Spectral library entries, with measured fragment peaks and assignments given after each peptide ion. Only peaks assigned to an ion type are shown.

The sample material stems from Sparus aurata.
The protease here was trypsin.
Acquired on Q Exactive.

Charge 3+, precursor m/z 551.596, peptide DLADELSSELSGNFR
	120.080 / 18 Imm-F
	158.092 / 4 y1-NH3
	175.118 / 13 y1
	187.070 / 14 int AD
	199.070 / 6 int SE-H2O
	201.122 / 100 a2
	215.138 / 6 int EL-CO
	217.081 / 10 int SE
	229.117 / 27 b2
	243.133 / 5 int EL
	245.076 / 17 int DE
	300.154 / 7 b3
	305.159 / 6 y2-NH3
	316.112 / 15 int ADE
	322.186 / 4 y2
	358.159 / 6 int DEL
	415.180 / 5 b4
	429.197 / 5 int LADE
	436.228 / 4 y3
	476.223 / 4 y4-NH3
	493.249 / 39 y4
	516.227 / 5 a5
	544.222 / 10 b5
	580.281 / 90 y5
	657.304 / 6 b6
	693.364 / 35 y6
	804.397 / 4 y7-H2O
	822.406 / 9 y7
	909.437 / 12 y8
	978.459 / 4 y9-H2O
	996.469 / 16 y9
Reliability: 0.99